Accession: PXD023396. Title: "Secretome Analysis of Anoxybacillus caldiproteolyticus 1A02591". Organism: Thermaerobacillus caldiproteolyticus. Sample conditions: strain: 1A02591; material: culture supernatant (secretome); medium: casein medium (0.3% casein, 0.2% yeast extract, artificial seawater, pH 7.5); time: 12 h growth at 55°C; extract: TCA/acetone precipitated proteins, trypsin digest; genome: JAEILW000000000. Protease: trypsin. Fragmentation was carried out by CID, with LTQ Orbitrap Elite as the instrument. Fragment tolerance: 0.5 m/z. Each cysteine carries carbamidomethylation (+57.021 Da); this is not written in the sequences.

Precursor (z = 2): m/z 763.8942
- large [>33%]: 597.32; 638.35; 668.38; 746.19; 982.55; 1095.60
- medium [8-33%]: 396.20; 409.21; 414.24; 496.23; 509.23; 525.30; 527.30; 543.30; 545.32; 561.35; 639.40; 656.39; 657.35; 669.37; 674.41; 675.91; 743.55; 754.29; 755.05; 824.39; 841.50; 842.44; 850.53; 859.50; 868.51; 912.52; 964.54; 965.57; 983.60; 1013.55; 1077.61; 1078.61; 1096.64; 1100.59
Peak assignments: y3 +YAR = 409.21; y4 +S = 496.23; y5 +T = 597.32; y6 +A = 668.38; y8 +TV = 868.51; y9 +N = 982.55; y10 +L = 1095.60; b6 = 545.32; b9 +NTV = 859.50; y9-H2O = 964.54; y10-H2O = 1077.61; y10-NH3 = 1078.61; b5-H2O = 414.24; b6-H2O = 527.30; b9-H2O = 841.50; b10-H2O = 912.52; b11-H2O = 1013.55; b12-H2O = 1100.59; prec-H2O++ = 755.05; y6 iso1 = 669.37; y9 iso1 = 983.60; y10 iso1 = 1096.64
Putative IDs:
1. GTTTALNTVATSYAR - firm, 99%
Precursor error: +0.1 ppm
Matched intensity: 57%
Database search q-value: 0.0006
Protein: Cysteine desulfurase (HNR31_002444, A0A7V9Z800)
Residues: 91-105
Species: Thermaerobacillus caldiproteolyticus
Precursor neutral mass: 1525.774 Da
Residues whose order the peaks leave open: G1-A5, T8-V9, Y13-R15